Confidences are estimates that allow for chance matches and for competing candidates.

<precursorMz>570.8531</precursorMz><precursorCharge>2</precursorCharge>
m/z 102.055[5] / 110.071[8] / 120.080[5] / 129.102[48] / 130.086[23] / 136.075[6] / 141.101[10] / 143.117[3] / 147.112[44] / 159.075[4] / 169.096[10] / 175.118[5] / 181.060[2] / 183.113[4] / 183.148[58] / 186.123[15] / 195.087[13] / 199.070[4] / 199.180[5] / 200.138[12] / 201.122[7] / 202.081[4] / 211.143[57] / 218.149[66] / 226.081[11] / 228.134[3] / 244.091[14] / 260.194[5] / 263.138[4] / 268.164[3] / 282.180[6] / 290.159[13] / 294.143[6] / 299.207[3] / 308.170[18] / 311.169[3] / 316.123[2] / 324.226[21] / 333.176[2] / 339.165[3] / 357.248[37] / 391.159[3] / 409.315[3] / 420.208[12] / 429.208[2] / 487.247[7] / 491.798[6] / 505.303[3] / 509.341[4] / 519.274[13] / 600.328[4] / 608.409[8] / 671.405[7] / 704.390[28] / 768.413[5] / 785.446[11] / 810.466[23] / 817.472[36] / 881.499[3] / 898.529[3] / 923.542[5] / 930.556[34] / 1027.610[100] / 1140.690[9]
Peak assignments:
y1-H2O: 129.10
y1-NH3: 130.09
y1: 147.11
a2: 183.15
y2-H2O: 200.14
y2-NH3: 201.12
b2: 211.14
y2: 218.15
internal-IK(cam): 299.21
b3: 324.23
y3: 333.18
y4: 420.21
internal-K(cam)VSD: 487.25
y9-H2O(2+): 505.30
internal-PLIK(cam): 509.34
y5: 519.27
internal-PLIK(cam)V: 608.41
y6: 704.39
y7: 817.47
b8: 923.54
y8: 930.56
y9: 1027.61
precursor: 1140.69
Match: IPLIK(cam)VSDAK - probable, 90%
Theoretical neutral mass: 1139.6914 Da
Mass error: +0.2 ppm
Intensity explained: 67%
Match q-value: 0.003
Protein match: 40S ribosomal protein S12 (DASC09_016530, A0AAV5QHS4)
Residues: 86-95
Neutral mass: 1139.692 Da

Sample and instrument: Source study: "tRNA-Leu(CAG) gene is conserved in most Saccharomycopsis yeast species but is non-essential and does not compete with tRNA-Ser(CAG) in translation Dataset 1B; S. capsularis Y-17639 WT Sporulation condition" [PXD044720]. Species: Saccharomycopsis capsularis. Sample details: strain: Y-17639; genotype: wild type; material: cells; medium: YM agar; time: 24 days; condition: sporulation. Digestion of the proteins employed trypsin. Source instrument: Q Exactive. Charge deconvolution was applied to those fragments whose charge was readable.